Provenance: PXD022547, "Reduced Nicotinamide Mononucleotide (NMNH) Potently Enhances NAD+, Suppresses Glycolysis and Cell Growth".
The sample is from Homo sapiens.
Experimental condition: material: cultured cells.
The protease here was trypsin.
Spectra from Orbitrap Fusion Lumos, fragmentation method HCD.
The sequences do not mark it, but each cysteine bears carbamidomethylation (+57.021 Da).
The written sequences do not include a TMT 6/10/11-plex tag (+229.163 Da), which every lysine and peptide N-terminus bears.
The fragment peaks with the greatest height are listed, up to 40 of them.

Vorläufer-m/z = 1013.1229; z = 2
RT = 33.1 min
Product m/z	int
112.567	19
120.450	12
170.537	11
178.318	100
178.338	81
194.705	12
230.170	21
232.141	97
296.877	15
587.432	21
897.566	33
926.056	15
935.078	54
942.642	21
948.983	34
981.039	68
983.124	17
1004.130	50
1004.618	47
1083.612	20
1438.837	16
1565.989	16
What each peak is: cleaved tag = 230.170; y(2) = 232.141; b(1) = 587.432; b(9)²⁺ = 897.566; b(10)²⁺ = 926.056; b(4) = 942.642; prec-H2O²⁺ = 1004.130; prec-NH3²⁺ = 1004.618; y(7) = 1083.612; y(10) = 1438.837; b(7) = 1565.989
Rank 1: KLLEHKEIDGR (0.99)
Mass error: -1.9 ppm
From protein: 26S proteasome regulatory subunit 10B (PSMC6, P62333)
Residues: 15-25
Taxon: Homo sapiens